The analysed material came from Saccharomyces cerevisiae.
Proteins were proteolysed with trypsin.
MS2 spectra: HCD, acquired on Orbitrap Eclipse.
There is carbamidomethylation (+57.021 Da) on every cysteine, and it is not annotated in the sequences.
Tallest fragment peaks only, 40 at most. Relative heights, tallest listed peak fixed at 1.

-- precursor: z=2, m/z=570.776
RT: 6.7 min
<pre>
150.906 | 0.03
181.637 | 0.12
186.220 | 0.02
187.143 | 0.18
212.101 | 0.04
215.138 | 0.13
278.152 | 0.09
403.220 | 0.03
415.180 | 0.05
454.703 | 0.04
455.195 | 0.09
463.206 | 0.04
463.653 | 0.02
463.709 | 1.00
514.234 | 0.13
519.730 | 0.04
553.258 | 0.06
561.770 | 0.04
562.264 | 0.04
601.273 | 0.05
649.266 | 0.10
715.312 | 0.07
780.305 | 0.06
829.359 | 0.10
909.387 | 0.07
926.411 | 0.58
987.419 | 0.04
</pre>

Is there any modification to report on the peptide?
No modifications to list.

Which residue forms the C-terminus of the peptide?
Lysine, written K.

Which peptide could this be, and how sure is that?
LTPNNHGEMK [0.99]

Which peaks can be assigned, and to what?
278.152: y2 +MK; 601.273: y5 +HGE; 715.312: y6 +N; 829.359: y7 +N; 415.180: y7++; 926.411: y8 +P; 463.709: y8++; 514.234: y9++ +T; 215.138: b2 +LT; 909.387: y8-NH3; 454.703: y8-H2O++; 455.195: y8-NH3++; 187.143: a2; 561.770: parent-H2O++; 562.264: parent-NH3++; 212.101: int. PN; 463.206: int. PNNH; 649.266: int. PNNHGE